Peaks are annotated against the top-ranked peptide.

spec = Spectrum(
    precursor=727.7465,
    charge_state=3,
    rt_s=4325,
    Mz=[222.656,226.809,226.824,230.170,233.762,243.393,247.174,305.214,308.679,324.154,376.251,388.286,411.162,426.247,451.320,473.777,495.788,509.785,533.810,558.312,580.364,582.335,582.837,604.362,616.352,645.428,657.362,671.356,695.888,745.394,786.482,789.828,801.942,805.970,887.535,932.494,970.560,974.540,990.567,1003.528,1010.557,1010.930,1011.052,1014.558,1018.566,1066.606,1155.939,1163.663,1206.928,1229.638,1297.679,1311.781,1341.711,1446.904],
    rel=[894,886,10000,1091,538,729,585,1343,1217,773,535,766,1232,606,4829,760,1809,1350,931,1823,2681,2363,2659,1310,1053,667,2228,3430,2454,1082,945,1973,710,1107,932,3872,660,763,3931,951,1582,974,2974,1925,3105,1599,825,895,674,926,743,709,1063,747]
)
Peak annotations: y1 451.320; y2 580.364; y6 1066.606; y6^2+ 533.810; y7 1163.663; y7^2+ 582.335; b4 786.482; b5 887.535; b6 1018.566; b6^2+ 509.785; b7^2+ 558.312; b9 1341.711; b9^2+ 671.356; a6 990.567; internal PPQ(deam) 324.154; intact tag 305.214; y7^2+ M+1 582.837
Best hit: (tmtpro)-RVPETMPPQ(deam)LFEK(tmtpro)
Probability correct: 0.98
Modified residues: a TMTpro tag on the N-terminus, deamidation on Q9 and a TMTpro tag on K13; Calculated mass: 2180.2161 Da; Precursor mass error: +0.7 ppm; Precursor neutral mass: 2180.218 Da; Stretches of unproven order: R1-E4, P8-Q9, L10-F11

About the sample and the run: The enzyme used for digestion was trypsin. Mass spectrometer: Orbitrap Fusion Lumos.